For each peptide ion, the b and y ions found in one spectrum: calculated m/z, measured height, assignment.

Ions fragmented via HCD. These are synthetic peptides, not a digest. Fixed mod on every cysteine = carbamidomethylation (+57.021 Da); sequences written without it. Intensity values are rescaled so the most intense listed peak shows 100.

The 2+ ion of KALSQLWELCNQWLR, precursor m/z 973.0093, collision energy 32
1816.916  10 (y14)
1632.795  39 (y12)
1545.763  23 (y11)
1417.704  67 (y10)
1304.620  100 (y9)
1118.541  56 (y8)
989.499  46 (y7)
876.414  27 (y6)
827.477  9 (b7)
716.384  6 (y5)
641.398  23 (b6)
602.341  7 (y4)
528.314  9 (b5)
313.223  11 (b3)
175.119  21 (y1)

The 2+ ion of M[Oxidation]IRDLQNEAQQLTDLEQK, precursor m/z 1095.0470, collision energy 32
1914.923  28 (b16)
1785.880  17 (b15)
1672.796  55 (b14)
1657.839  11 (y14)
1557.769  20 (b13)
1456.721  42 (b12)
1416.697  12 (y12)
1343.637  43 (b11)
1302.654  10 (y11)
1215.579  68 (b10)
1173.611  22 (y10)
1102.574  12 (y9)
1087.520  80 (b9)
1021.994  9 (b17^2)
1021.529  8 (y17^2)
1016.483  53 (b8)
974.515  15 (y8)
964.987  16 (y16^2)
893.444  9 (b15^2)
887.440  14 (b7)
846.457  37 (y7)
836.902  9 (b14^2)
773.397  31 (b6)
733.373  61 (y6)
728.864  30 (b12^2)
672.322  56 (b11^2)
645.339  11 (b5)
632.325  50 (y5)
608.293  13 (b10^2)
544.264  9 (b9^2)
532.255  15 (b4)
517.298  100 (y4)
404.214  35 (y3)
275.171  85 (y2)
147.113  27 (y1)

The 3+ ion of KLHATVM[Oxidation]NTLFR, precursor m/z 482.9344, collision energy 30
997.514  2 (y8)
911.477  4 (b8)
896.466  4 (y7)
797.397  33 (y6)
659.850  2 (y11^2)
650.362  100 (y5)
603.308  11 (y10^2)
563.308  5 (b10^2)
551.330  22 (b5)
536.319  52 (y4)
534.779  3 (y9^2)
506.766  13 (b9^2)
499.260  2 (y8^2)
448.737  8 (y7^2)
435.271  95 (y3)
399.221  30 (b7^2)
379.245  22 (b3)
325.703  24 (b6^2)
322.187  56 (y2)
276.169  15 (b5^2)
268.663  5 (y4^2)
242.186  9 (b2)
218.139  2 (y3^2)
175.119  35 (y1)

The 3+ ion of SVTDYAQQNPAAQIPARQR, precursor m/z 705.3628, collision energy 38
1221.681  5 (y11)
1107.638  14 (y10)
1010.585  3 (y9)
964.490  47 (y17^2)
939.548  6 (y8)
913.966  28 (y16^2)
906.455  3 (b17^2)
868.511  4 (y7)
856.453  76 (y15^2)
774.921  100 (y14^2)
739.403  54 (y13^2)
675.373  48 (y12^2)
627.369  23 (y5)
611.344  63 (y11^2)
566.246  2 (b5)
554.323  76 (y10^2)
505.796  4 (y9^2)
470.278  6 (y8^2)
434.759  2 (y7^2)
403.182  10 (b4)
370.730  1 (y6^2)
314.188  6 (y5^2)
303.178  8 (y2)
288.155  9 (b3)
187.108  64 (b2)
175.119  30 (y1)